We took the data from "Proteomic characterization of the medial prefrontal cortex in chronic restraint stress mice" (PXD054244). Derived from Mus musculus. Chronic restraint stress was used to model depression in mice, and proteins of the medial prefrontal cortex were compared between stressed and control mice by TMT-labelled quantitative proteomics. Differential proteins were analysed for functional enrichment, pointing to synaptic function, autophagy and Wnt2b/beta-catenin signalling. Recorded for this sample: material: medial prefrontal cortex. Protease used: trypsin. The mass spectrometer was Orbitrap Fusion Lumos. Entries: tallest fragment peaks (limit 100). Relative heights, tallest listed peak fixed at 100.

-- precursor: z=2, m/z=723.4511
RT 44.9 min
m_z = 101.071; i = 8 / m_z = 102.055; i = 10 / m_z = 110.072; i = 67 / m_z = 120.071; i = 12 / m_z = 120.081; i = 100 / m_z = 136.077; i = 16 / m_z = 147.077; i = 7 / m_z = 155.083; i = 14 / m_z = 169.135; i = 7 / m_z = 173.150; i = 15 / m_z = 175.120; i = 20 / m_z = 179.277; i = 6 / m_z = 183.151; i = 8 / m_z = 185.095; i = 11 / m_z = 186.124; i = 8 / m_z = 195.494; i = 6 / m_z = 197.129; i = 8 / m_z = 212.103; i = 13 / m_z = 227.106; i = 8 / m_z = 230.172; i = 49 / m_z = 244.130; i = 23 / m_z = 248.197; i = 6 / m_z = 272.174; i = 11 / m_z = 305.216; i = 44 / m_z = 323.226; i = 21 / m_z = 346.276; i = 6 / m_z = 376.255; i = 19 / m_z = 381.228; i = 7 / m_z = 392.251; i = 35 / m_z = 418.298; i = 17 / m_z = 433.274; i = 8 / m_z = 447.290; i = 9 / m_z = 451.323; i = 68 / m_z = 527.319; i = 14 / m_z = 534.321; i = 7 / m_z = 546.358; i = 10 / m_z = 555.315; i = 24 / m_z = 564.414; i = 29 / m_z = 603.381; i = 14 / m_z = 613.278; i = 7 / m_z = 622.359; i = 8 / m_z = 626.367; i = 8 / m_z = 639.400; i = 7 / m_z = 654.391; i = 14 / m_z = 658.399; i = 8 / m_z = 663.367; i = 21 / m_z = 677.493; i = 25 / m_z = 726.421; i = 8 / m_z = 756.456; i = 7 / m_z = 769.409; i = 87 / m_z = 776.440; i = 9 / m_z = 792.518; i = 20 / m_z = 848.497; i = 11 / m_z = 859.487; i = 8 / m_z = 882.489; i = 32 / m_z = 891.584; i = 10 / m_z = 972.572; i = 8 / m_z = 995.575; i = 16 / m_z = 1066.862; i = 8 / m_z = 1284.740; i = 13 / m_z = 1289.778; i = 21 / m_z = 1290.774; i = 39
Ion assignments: 451.32 [y1]; 564.41 [y2]; 677.49 [y3]; 792.52 [y4]; 891.58 [y5]; 392.25 [b1]; 555.32 [b2]; 654.39 [b3]; 769.41 [b4]; 882.49 [b5]; 995.58 [b6]; 527.32 [a2]; 136.08 [immonium Y]; 305.22 [whole tag]
Peptide matches:
- [+304.2071]-SYVDLLK[+304.2071] [near certain]
Mods: a TMTpro tag on the N-terminus and a TMTpro tag on K7; Formula: C55[13C]14H114N10[15N]4O18; Calculated monoisotopic mass: 1444.8787 Da; Explained intensity: 37%; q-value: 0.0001; Protein: N-alpha-acetyltransferase 15, NatA auxiliary subunit (Naa15, Q80UM3); Location: 537-543; Observed mass: 1444.888 Da